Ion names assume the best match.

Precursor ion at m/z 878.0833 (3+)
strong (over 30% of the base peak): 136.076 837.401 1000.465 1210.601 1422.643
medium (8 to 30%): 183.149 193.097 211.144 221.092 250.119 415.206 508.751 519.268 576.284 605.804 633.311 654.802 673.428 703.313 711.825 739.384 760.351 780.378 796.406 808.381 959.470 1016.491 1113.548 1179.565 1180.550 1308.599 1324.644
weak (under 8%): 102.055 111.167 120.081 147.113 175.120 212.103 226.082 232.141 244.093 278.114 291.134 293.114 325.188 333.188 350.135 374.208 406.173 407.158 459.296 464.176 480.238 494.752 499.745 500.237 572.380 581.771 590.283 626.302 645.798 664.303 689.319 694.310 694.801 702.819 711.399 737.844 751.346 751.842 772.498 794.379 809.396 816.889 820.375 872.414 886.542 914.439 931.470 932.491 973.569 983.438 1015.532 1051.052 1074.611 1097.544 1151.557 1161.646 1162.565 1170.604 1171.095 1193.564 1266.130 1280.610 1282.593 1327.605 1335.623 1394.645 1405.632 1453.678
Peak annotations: 102.06: immonium E | 120.08: immonium F | 136.08: immonium Y | 175.12: y1 | 183.15: int PL-CO | 193.10: int GY-CO | 211.14: int PL | 212.10: int PN | 221.09: int GY | 226.08: int EN-H2O | 232.14: y2 | 244.09: int EN | 278.11: int GYG | 293.11: int YE | 325.19: int PNL | 333.19: y3 | 350.14: int GYE | 374.21: int PLY | 407.16: int YEN | 415.21: b4 | 464.18: int GYEN | 480.24: b9(2+) | 499.75: b10-H2O(2+) | 500.24: b10-NH3(2+) | 508.75: b10(2+) | 519.27: y4 | 581.77: b11-NH3(2+) | 590.28: b11(2+) | 605.80: y10(2+) | 626.30: b6 | 633.31: y5 | 645.80: b12-H2O(2+) | 654.80: b12(2+) | 702.82: b13-H2O(2+) | 703.31: b13-NH3(2+) | 711.83: b13(2+) | 739.38: b7 | 751.35: b14-H2O(2+) | 751.84: b14-NH3(2+) | 760.35: b14(2+) | 780.38: y6 | 796.41: b8 | 808.38: b15-NH3(2+) | 816.89: b15(2+) | 820.38: y7-NH3 | 837.40: y7 | 872.41: parent-NH3(3+) | 931.47: a9 | 959.47: b9 | 983.44: y8-NH3 | 1000.47: y8 | 1016.49: b10 | 1113.55: y9 | 1151.56: a11 | 1179.57: b11 | 1193.56: y10-NH3 | 1210.60: y10 | 1280.61: a12 | 1308.60: b12 | 1324.64: y11 | 1394.65: a13 | 1422.64: b13 | 1453.68: y12
Call: SGNRPNLGYGYENPLYGFNWTGR (99%)
Formula: C119H166N34O35; Monoisotopic mass: 2631.2255 Da; Error: +1.0 ppm; Matched intensity: 83%; Bonds covered: 18 of 22; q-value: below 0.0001; Neutral mass: 2631.228 Da; Order not shown by the fragments: S1-R4, P5-N6

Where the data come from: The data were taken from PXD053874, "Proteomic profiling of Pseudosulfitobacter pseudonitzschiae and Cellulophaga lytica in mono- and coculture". Organisms in this study: Cellulophaga lytica and Pseudosulfitobacter pseudonitzschiae. Enzyme: trypsin. Fragmentation was carried out by HCD, with Orbitrap Exploris 480 as the instrument.